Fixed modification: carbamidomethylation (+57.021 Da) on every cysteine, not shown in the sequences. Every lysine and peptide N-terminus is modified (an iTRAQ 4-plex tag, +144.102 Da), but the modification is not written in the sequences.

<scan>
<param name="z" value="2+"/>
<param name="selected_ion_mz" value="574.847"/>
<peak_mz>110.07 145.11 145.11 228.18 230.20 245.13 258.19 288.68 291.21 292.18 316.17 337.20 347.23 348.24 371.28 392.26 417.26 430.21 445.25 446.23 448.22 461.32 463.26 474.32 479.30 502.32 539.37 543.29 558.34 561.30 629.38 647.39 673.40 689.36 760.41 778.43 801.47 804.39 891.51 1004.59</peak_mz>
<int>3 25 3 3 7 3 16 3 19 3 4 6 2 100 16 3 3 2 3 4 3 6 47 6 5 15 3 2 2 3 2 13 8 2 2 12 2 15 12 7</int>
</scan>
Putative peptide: ILMAIN[Deamidated]GK
Est. probability: 99%
Modified residues: deamidation on N6
Elemental formula: C46[13C]6H93N11[15N]2O13S
Intensity explained: 78%
Bonds covered: 7 of 7
Measured neutral mass: 1147.679 Da
Ion assignments: 145.11: intact tag, 230.20: a1, 245.13: LM internal, 258.19: b1, 288.68: y4²⁺, 291.21: y1, 316.17: LMA internal, 348.24: y2, 371.28: b2, 445.25: y3-H2O, 446.23: y3-NH3, 463.26: y3, 474.32: a3, 502.32: b3, 558.34: y4-H2O, 647.39: y5, 778.43: y6, 801.47: b6, 891.51: y7

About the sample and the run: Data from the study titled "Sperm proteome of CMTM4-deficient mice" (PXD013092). Species: Mus musculus. Pooled sperm proteins reduced with DTT, alkylated with iodoacetamide, trypsin digested overnight, iTRAQ labelled; analysed on a Q Exactive. Conditions of this sample: material: sperm; itraq mix: Cmtm4 knockout and wild type. Peptides were generated by digestion with trypsin. Data acquired on Q Exactive.